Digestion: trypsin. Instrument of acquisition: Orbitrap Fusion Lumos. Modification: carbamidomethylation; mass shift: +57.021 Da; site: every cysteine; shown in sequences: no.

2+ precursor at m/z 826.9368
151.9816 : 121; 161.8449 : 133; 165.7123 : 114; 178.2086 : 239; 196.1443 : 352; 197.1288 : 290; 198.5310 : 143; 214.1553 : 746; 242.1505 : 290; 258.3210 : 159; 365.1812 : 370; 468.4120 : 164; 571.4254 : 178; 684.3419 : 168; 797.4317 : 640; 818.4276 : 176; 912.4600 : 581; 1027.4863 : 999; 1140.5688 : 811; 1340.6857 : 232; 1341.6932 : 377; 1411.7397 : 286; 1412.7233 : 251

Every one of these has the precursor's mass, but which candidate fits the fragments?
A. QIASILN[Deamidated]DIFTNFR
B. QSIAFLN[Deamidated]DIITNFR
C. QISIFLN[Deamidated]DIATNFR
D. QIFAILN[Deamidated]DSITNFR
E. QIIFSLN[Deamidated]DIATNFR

A - QIASILN[Deamidated]DIFTNFR. Match counts for b and y ions: 7 for A, 0 for B, 2 for C, 2 for D and 2 for E.

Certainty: confident, 99%
Ions assigned: a2 214.16; b2 242.15; y5 684.34; y6 797.43; parent-NH3 2+ 818.43; y7 912.46; y8 1027.49; y9 1140.57; y11 1340.69; y11 iso1 1341.69